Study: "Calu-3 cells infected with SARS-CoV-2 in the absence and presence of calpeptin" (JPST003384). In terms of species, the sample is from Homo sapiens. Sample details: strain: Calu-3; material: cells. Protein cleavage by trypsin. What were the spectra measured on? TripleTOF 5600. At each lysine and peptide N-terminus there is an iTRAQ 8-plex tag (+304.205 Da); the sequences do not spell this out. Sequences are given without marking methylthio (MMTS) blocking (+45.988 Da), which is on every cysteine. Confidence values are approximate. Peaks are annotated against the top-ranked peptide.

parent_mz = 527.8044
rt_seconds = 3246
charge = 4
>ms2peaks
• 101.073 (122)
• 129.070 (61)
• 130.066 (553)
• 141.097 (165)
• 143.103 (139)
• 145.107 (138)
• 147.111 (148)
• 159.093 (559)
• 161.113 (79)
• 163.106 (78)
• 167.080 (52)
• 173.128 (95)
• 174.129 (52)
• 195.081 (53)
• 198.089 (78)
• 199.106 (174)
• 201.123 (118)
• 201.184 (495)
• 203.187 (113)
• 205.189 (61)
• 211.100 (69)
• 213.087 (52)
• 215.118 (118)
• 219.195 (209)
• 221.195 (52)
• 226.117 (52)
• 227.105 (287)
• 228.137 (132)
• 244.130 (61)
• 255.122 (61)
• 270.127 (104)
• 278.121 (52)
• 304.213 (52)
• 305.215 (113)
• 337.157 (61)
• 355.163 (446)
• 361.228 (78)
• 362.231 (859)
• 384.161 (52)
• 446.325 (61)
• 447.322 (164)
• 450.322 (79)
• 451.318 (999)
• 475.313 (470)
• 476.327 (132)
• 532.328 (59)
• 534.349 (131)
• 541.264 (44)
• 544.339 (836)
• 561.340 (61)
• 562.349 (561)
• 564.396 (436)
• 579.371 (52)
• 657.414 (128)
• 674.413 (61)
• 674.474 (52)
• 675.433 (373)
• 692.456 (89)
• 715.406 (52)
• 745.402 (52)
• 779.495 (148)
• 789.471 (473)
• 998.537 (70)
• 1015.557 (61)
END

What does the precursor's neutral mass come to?
2107.188 Da; that is (m/z − 1.00728) times 4.

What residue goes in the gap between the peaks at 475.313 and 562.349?
The gap is 87.036, which matches serine (S), residue mass 87.032.

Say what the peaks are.
y1 = 451.318, y2 = 564.396, y3 = 692.456, y4 = 779.495, b1 = 362.231, b2 = 475.313, b3 = 562.349, b4 = 675.433, b5 = 789.471, b7 = 1015.557, b3-H2O = 544.339, b4-H2O = 657.414, b7-NH3 = 998.537, a2 = 447.322, a3 = 534.349, IS-CO internal = 173.128, IS internal = 201.123, imm(W) = 159.093

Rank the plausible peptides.
  GISLNPEQWSQLK - very high, 99%

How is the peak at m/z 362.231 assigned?
The signal at m/z 362.231 is annotated b1: the first residue (G), charge 1+.

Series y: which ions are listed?
y1, y2, y3 and y4.